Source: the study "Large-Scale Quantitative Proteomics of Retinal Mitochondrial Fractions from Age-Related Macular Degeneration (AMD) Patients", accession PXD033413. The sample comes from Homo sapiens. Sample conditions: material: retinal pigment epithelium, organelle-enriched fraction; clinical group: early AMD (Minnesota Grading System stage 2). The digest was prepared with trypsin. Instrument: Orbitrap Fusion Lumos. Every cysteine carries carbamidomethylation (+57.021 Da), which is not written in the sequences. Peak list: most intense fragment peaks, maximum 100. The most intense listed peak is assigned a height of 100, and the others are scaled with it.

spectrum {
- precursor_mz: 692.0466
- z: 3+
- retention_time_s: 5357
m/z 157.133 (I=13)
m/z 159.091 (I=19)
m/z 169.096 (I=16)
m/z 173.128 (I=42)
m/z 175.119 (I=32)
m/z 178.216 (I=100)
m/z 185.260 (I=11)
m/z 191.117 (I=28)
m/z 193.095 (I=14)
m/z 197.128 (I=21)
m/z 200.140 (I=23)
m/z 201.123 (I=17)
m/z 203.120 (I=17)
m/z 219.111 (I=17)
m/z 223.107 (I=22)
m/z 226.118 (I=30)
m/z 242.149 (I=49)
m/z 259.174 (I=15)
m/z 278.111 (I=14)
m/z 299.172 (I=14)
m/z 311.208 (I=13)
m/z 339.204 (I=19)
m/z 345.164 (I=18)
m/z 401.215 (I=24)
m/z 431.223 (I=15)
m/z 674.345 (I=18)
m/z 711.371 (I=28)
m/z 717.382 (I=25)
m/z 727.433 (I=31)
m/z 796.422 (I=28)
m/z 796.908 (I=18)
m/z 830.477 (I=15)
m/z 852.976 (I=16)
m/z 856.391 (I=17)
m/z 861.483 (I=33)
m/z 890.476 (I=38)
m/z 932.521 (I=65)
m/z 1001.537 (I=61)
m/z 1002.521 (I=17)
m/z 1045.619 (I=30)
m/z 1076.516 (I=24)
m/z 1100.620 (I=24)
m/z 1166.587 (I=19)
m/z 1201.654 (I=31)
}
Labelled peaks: 175.119 y1, 242.149 b3, 299.172 int QLG, 401.215 y3, 674.345 y12-NH3++, 711.371 y13++, 717.382 y6, 796.422 y15++, 830.477 y7, 852.976 y16++, 1001.537 y9, 1100.620 y10, 1201.654 y11
ID: GAIQLGIGYTVGNLTSKPER
Match probability: 0.99
Modified residues: none; Chemical formula: C91H152N26O29; Calculated mass: 2073.1219 Da; Backbone bonds with an ion: 11 of 19; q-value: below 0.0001